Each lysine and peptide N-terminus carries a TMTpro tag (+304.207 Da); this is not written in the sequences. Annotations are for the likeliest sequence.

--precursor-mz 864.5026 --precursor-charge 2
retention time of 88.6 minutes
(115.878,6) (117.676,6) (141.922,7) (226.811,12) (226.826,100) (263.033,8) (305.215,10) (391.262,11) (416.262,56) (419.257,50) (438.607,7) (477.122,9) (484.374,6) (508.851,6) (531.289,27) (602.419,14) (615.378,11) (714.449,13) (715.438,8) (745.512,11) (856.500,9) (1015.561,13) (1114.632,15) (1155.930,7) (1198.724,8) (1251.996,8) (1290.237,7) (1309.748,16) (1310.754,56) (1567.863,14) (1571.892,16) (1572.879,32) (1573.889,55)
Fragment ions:
mz,ion
416.262,y4
531.289,y5
1309.748,y13
419.257,b1
615.378,b3
714.449,b4
391.262,a1
305.215,whole tag
Shortlist:
- NPVVAALLDDGLAR: 90%
Modified residues: only the fixed ones | Monoisotopic mass: 1726.9902 Da | Bonds covered: 5 of 13 | Neutral mass: 1726.991 Da

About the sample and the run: Digestion: trypsin. The instrument was Orbitrap Fusion Lumos.